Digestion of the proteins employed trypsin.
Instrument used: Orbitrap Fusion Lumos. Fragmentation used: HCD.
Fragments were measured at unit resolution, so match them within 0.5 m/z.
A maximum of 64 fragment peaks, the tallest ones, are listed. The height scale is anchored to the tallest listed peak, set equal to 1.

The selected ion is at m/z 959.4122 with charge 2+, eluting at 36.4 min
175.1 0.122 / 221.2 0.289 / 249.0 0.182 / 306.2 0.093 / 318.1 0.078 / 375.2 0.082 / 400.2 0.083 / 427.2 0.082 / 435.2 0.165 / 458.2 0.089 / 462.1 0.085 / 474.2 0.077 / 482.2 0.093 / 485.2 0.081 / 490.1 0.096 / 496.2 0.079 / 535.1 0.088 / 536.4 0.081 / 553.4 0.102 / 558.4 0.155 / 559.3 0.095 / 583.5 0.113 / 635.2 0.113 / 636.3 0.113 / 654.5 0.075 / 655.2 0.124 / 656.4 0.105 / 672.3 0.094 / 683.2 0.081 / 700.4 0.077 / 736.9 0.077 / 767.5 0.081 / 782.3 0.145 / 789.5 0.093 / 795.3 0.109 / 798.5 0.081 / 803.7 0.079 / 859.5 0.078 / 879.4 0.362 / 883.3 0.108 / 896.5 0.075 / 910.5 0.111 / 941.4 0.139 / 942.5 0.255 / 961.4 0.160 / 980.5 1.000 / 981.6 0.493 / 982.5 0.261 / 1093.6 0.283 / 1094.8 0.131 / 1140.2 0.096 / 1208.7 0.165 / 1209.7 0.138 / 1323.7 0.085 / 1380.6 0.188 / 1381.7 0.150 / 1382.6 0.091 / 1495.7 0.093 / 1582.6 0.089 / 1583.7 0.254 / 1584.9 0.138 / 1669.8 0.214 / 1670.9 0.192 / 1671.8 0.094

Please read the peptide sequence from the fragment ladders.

The neutral mass is 1916.810 Da for the 2+ precursor at m/z 959.4122.

y series from the C-terminal end, starting value H2O + H+ (19.018):
y1 175.1: +156.1 = R
y3 435.2: +260.1 = maybe E + M, or F + L/I, or L/I + M(+15.99), or P + Y; order not shown
y5 635.2: +200.0 = maybe A + E, or C + P, or L/I + S, or T + V; order not shown
y6 782.3: +147.1 = F
y7 883.3: +101.0 = T
y8 980.5: +97.2 = P
y9 1093.6: +113.1 = L/I
y10 1208.7: +115.1 = D
y11 1323.7: +115.0 = D
y12 1380.6: +56.9 = G
y13 1495.7: +115.1 = D
y14 1582.6: +86.9 = S
y15 1669.8: +87.2 = S
Last y ion to whole peptide (MH+): 248.0 = maybe F + T, or M(+15.99) + T; order not shown

The steps fix (248.0 Da)SSDGDDLPTF(200.0 Da)(260.1 Da)R, where a mass stands for residues that they leave open. L = Leu or Ile.

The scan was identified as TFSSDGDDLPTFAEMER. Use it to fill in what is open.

TF accounts for the 248.0 gap (calc. 248.116).
AE accounts for the 200.0 gap (calc. 200.080).
ME accounts for the 260.1 gap (calc. 260.083).
Whole peptide: calculated 1916.810 Da, measured 1916.810.

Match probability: 99%
Fragment annotation: 175.1 y_1 | 221.2 a_2 | 249.0 b_2 | 318.1 b_3-H2O | 435.2 y_3 | 635.2 y_5 | 782.3 y_6 | 883.3 y_7 | 980.5 y_8 | 981.6 y_8 13C | 1093.6 y_9 | 1208.7 y_10 | 1209.7 y_10 13C | 1323.7 y_11 | 1380.6 y_12 | 1381.7 y_12 13C | 1495.7 y_13 | 1582.6 y_14 | 1669.8 y_15 | 1670.9 y_15 13C